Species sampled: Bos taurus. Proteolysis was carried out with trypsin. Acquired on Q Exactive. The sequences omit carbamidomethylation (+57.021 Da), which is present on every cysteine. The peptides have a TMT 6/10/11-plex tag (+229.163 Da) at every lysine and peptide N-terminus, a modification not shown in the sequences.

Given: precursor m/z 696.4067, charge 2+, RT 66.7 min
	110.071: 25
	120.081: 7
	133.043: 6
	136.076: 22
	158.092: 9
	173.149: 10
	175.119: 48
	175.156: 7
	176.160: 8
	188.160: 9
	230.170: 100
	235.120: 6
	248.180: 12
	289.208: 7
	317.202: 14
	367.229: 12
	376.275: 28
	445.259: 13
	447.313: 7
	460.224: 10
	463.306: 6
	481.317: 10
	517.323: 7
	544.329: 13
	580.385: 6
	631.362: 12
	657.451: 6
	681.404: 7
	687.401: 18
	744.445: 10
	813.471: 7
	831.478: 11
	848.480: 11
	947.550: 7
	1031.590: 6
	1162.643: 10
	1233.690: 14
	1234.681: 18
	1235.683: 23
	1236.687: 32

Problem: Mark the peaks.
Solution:
848.48 y8
947.55 y9 +V
317.20 b1 +S
445.26 b2 +Q
544.33 b3 +V
631.36 b4 +S
744.45 b5 +L
831.48 b6 +S
813.47 b6-H2O
289.21 a1
687.40 precursor-H2O²⁺
230.17 intact tag

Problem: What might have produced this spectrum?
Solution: {"SQVSLSVRSVT": "confident"}

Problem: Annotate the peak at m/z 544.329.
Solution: m/z 544.329 is b3: the first 3 residues (SQV), charge 1+.